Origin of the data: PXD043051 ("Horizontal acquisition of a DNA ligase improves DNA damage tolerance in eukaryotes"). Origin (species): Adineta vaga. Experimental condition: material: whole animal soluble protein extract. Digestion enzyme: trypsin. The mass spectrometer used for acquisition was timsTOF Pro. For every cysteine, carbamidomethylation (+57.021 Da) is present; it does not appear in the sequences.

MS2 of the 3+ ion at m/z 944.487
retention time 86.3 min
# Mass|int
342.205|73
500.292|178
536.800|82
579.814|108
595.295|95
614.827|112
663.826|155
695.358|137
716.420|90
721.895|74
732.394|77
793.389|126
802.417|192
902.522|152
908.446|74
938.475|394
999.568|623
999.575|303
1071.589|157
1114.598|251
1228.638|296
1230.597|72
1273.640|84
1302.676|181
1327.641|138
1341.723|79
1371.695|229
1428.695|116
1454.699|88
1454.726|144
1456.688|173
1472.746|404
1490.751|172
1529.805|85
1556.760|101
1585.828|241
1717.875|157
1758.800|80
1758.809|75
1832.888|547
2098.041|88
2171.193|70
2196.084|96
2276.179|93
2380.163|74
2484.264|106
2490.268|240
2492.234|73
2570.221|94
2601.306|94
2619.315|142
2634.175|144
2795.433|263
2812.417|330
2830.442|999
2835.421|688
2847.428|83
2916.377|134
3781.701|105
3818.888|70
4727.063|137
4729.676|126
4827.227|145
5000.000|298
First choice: IVEPDVHNLGDISTLNDPSVVDELIK
Certainty: fairly confident, 90%
Next best: nothing close
PTMs: none
Formula: C124H203N31O44
Intensity explained: 44%
Bond coverage: 11 of 25
Observed mass: 2830.439 Da
Identified fragments: 1832.888: b17, 1472.746: b14-H2O, 938.475: precursor-H2O+++, 999.575: y9, 1228.638: y11, 1114.598: y10, 1585.828: b15-H2O, 2490.268: y23, 1371.695: b13-H2O, 802.417: b15++, 1302.676: b12, 500.292: y9++, 1490.751: b14, 1717.875: b16, 902.522: y8, 2619.315: y24, 695.358: b13++, 614.827: y11++, 595.295: b11++, 2601.306: y24-H2O, 716.420: y6, 2098.041: b20-H2O, 1529.805: y14, 1341.723: y12, 721.895: y13++, 908.446: b17-NH3++, 342.205: b3
Further peaks fit a co-eluting peptide: NETGGTVLHFAAAGMVDSPNCVDILIK, 3+, precursor 943.81. Ions: 1071.589: y9, 1273.640: y11, 1556.760: b16, 1758.809: b18